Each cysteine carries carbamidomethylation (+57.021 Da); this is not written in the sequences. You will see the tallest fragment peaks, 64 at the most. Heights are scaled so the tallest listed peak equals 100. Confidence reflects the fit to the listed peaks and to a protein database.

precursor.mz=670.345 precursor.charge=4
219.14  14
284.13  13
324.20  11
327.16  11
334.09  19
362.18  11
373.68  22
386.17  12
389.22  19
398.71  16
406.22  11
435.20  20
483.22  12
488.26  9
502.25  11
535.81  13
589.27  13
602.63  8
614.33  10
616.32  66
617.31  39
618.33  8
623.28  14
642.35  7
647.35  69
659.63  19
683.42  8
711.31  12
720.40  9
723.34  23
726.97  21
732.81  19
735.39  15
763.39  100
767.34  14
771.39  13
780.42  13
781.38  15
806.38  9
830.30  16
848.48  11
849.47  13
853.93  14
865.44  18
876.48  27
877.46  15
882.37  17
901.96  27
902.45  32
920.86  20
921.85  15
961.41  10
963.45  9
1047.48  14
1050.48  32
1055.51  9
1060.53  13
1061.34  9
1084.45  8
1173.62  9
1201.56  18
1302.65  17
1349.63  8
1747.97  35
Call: HPPGVQFIPFQQELPDQHLEPPK [very likely, 90%]
PTMs: none; Chemical formula: C125H184N32O34; Cleavages seen: 9 of 22; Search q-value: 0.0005; From protein: Leucine rich repeat containing 37A (Lrrc37a, B1AWG4); Measured neutral mass: 2677.351 Da; Residues whose order the peaks leave open: H1-V5, P9-Q12, P15-D16, H18-K23
What each peak is:
m/z 720.40: y6+
m/z 848.48: y7+
m/z 1060.53: y9+
m/z 1173.62: y10+
m/z 1302.65: y11+
m/z 901.96: y15++
m/z 488.26: b5+
m/z 616.32: b6+
m/z 763.39: b7+
m/z 876.48: b8+
m/z 771.39: y13-NH3++
m/z 373.68: b7-NH3++
m/z 386.17: int QQE
m/z 389.22: int QFI

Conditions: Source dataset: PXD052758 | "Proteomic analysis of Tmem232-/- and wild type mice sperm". Sample from Mus musculus. Sperm lysed in 8 M urea with protease inhibitors, sonicated, BCA-quantified, trypsin-digested, TMT-labelled; UPLC coupled to timsTOF Pro; MaxQuant search against UniProt mouse. Recorded for this sample: material: sperm from caudal epididymis; time: 8 weeks old; multiplexed genotypes: Tmem232 knockout and wild type. Proteins were digested with trypsin. Spectra were acquired on timsTOF Pro. Charge deconvolution was applied to those fragments whose charge was readable.